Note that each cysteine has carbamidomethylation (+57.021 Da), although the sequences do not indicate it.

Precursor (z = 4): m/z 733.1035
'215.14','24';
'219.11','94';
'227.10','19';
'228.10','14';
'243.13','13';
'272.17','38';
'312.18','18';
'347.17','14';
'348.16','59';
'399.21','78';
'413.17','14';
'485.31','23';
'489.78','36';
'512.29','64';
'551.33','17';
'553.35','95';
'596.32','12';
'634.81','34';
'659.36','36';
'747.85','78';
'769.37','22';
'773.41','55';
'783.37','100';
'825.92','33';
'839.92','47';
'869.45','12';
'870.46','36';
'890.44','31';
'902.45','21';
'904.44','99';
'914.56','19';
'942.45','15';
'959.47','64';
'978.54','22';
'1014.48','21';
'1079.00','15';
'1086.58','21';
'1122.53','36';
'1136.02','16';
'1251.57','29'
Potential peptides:
1. SGRYENYRIEPEAIEYGENFISHR - 0.99
Modifications: none; Elemental formula: C129H189N37O42; Monoisotopic mass: 2928.3791 Da; Precursor mass error: +2.0 ppm; Backbone bonds with an ion: 12 of 23
Assigned peaks:
'215.14','24' int IE-CO;
'219.11','94' ?;
'227.10','19' int EP;
'228.10','14' ?;
'243.13','13' int IE;
'272.17','38' ?;
'312.18','18' y2;
'347.17','14' ?;
'348.16','59' ?;
'399.21','78' y3;
'413.17','14' ?;
'485.31','23' ?;
'489.78','36' ?;
'512.29','64' y4;
'551.33','17' ?;
'553.35','95' ?;
'596.32','12' ?;
'634.81','34' b10^2;
'659.36','36' y5;
'747.85','78' b12^2;
'769.37','22' ?;
'773.41','55' y6;
'783.37','100' b13^2;
'825.92','33' ?;
'839.92','47' b14^2;
'869.45','12' ?;
'870.46','36' ?;
'890.44','31' ?;
'902.45','21' y7;
'904.44','99' b15^2;
'914.56','19' ?;
'942.45','15' y8-NH3;
'959.47','64' y8;
'978.54','22' ?;
'1014.48','21' b17^2;
'1079.00','15' b18^2;
'1086.58','21' ?;
'1122.53','36' y9;
'1136.02','16' b19^2;
'1251.57','29' y10

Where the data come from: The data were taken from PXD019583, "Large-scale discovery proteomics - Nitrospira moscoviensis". Sample origin: Nitrospira moscoviensis. Conditions of this sample: strain: M-1; genome: NZ_CP011801.1; material: cells; medium: NOB mineral salts medium with nitrite; setting: membrane bioreactor, steady state; extract: membrane protein fraction (DDM solubilised). The protease here was trypsin. Data were collected on Q Exactive.